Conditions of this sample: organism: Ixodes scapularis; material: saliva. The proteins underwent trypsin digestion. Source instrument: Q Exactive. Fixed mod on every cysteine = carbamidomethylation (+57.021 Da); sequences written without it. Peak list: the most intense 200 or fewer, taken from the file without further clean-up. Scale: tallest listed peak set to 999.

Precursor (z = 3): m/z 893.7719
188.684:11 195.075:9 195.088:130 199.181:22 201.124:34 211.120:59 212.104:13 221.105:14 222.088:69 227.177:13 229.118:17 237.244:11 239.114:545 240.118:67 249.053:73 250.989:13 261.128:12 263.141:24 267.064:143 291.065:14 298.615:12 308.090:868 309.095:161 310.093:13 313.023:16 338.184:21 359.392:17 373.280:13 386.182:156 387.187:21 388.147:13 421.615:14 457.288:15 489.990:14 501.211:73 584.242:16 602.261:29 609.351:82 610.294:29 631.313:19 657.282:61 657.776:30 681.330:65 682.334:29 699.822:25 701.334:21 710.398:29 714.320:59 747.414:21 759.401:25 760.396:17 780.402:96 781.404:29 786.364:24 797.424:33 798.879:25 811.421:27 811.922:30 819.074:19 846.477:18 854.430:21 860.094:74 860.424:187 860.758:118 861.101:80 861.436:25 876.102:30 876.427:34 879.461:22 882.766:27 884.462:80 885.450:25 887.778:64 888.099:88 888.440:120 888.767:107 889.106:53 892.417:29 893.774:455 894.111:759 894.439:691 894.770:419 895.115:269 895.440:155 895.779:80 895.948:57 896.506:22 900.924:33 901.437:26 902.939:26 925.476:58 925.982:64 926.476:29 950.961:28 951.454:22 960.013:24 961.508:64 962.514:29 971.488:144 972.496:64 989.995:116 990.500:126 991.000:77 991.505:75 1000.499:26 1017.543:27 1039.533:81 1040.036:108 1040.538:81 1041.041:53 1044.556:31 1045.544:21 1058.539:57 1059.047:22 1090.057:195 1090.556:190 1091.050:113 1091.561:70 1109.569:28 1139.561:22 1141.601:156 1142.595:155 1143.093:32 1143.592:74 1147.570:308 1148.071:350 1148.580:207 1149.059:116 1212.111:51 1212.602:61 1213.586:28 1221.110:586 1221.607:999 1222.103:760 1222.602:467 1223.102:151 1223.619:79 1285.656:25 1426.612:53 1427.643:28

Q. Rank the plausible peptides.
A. THFDTVEEVERVETQVVAGTNYR (firm, 99%)

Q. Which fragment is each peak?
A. 338.184 -> y2 | 610.294 -> y5 | 681.330 -> y6 | 780.402 -> y7 | 879.461 -> y8 | 811.421 -> y14²⁺ | 925.476 -> y16²⁺ | 989.995 -> y17²⁺ | 1039.533 -> y18²⁺ | 1090.057 -> y19²⁺ | 1147.570 -> y20²⁺ | 1221.110 -> y21²⁺ | 860.094 -> y22³⁺ | 239.114 -> b2 | 386.182 -> b3 | 501.211 -> b4 | 602.261 -> b5 | 701.334 -> b6 | 786.364 -> b13²⁺ | 900.924 -> b15²⁺ | 1212.111 -> y21-H2O²⁺ | 221.105 -> b2-H2O | 584.242 -> b5-H2O | 211.120 -> a2 | 887.778 -> precursor-H2O³⁺ | 888.099 -> precursor-NH3³⁺ | 893.774 -> precursor³⁺ | 240.118 -> b2 13C | 387.187 -> b3 13C | 682.334 -> y6 13C | 781.404 -> y7 13C | 811.922 -> y14²⁺ 13C | 860.424 -> y22³⁺ 13C | 860.758 -> y22³⁺ 13C2 | 888.440 -> precursor-NH3³⁺ 13C | 888.767 -> precursor-NH3³⁺ 13C2 | 889.106 -> precursor-NH3³⁺ 13C3 | 894.111 -> precursor³⁺ 13C | 894.439 -> precursor³⁺ 13C2 | 894.770 -> precursor³⁺ 13C3 | 925.982 -> y16²⁺ 13C | 926.476 -> y16²⁺ 13C2 | 990.500 -> y17²⁺ 13C | 991.000 -> y17²⁺ 13C2 | 991.505 -> y17²⁺ 13C3 | 1040.036 -> y18²⁺ 13C | 1040.538 -> y18²⁺ 13C2 | 1041.041 -> y18²⁺ 13C3 | 1090.556 -> y19²⁺ 13C | 1091.050 -> y19²⁺ 13C2 | 1148.071 -> y20²⁺ 13C | 1148.580 -> y20²⁺ 13C2 | 1221.607 -> y21²⁺ 13C | 1222.103 -> y21²⁺ 13C2 | 1222.602 -> y21²⁺ 13C3